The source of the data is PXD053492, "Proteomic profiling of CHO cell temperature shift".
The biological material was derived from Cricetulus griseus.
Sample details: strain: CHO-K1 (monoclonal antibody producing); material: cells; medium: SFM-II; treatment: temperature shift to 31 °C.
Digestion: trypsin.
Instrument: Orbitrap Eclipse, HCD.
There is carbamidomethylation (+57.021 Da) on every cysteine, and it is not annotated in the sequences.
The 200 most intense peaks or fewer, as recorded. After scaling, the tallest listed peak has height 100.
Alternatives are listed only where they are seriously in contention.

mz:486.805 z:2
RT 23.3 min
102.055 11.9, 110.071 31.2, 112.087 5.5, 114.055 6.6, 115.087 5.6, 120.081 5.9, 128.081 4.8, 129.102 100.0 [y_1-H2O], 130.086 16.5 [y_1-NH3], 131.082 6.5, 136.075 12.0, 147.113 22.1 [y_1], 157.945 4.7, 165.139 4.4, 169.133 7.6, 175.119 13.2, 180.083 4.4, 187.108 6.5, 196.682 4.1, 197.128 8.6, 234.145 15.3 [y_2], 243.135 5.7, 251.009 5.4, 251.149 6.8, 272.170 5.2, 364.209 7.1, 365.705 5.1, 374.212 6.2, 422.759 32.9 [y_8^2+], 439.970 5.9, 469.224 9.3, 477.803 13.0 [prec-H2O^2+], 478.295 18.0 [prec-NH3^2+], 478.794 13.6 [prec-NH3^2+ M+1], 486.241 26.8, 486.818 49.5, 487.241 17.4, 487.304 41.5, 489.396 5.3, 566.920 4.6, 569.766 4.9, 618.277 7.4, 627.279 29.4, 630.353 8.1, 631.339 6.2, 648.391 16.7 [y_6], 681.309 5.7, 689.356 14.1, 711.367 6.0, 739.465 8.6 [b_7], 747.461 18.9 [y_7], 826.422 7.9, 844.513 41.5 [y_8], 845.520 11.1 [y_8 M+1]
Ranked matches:
1) KPVVTTISK, probability 99%
Elemental formula: C44H81N11O13
Theoretical neutral mass: 971.6015 Da
Share of listed intensity explained: 43%
Neutral mass: 971.595 Da
Stretches of unproven order: V4-I7